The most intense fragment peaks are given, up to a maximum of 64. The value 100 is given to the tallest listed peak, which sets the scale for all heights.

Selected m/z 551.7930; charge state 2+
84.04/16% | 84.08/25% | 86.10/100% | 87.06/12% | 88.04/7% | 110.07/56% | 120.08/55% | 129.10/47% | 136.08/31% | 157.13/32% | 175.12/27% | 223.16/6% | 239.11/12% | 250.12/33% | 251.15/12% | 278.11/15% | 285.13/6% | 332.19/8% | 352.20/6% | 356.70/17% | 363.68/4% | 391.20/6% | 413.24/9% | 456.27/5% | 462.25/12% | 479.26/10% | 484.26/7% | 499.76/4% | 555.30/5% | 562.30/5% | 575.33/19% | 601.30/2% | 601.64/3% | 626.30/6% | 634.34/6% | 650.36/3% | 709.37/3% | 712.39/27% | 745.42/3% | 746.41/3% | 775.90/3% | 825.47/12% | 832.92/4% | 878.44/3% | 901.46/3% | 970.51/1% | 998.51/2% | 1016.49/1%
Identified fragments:
175.12,y1 +R
462.25,y3 +WT
575.33,y4 +L
712.39,y5 +H
356.70,y5^2+
825.47,y6 +L
278.11,b2 +NY
391.20,b3 +L
87.06,a1
250.12,a2
223.16,internal LH-CO
251.15,internal LH
86.10,immonium L/I
110.07,immonium H
136.08,immonium Y
Best candidate: NYLHLWTR (99%)
Modifications: none
Formula: C52H75N15O12
Theoretical neutral mass: 1101.5720 Da
Precursor error: -0.5 ppm
Bond coverage: 5 of 7
Protein match: Structural maintenance of chromosomes flexible hinge domain-containing protein 1 (Smchd1, Q6P5D8)
Residues: 337-344
Neutral mass: 1101.571 Da
Order not shown by the fragments: N1-Y2, W6-T7
Looks chimeric with: AITHLNNNFM(+15.99)FGQK (3+), giving y3 332.19, y4 479.26, y5 626.30, b6 650.36

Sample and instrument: The sample under study is from Mus musculus. Conditions of this sample: material: nuclear extract; extract: GFP-trap immunoprecipitate. Digestion was done with trypsin. Spectra were recorded on Q Exactive HF-X using HCD fragmentation.